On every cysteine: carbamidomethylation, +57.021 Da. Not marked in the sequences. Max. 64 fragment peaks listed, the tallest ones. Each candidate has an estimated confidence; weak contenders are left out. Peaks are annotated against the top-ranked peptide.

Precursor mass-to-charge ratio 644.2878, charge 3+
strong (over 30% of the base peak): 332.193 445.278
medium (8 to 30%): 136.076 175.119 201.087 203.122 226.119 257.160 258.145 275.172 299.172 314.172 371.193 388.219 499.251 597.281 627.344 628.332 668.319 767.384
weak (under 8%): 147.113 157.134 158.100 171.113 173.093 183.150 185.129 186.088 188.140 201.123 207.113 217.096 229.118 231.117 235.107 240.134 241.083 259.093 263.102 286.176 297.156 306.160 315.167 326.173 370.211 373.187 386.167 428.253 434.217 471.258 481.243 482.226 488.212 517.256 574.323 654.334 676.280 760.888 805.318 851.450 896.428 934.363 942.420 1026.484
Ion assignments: 668.319 [y5] | 597.281 [y4] | 203.122 [a2] | 175.119 [y1] | 136.076 [Imm-Y] | 767.384 [y6] | 434.217 [y3] | 306.160 [y2] | 231.117 [b2] | 896.428 [y7]
Peptide candidates: {"MVPQFDGMEEVAYQMR": "confident"}
PTMs: none; Explained intensity: 19%; Bonds covered: 8 of 15; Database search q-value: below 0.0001; Source protein: DUF2125 domain-containing protein (Pden_4948, A1BBW4); Residues: 110-125; Species: Paracoccus denitrificans; Observed mass: 1929.842 Da; Residues the ladder does not order: M1-V2, P3-E9

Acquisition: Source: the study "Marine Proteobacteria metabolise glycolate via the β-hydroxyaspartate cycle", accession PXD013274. Source organism: Paracoccus denitrificans PD1222. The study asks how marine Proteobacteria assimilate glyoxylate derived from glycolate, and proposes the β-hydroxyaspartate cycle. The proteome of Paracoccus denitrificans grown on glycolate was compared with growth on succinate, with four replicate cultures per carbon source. Recorded for this sample: strain: PD1222; material: cells; time: mid-exponential phase; extract: SDS lysate, tryptic peptides (SP3). The sample was digested using trypsin. Mass spectrometer used: Q Exactive.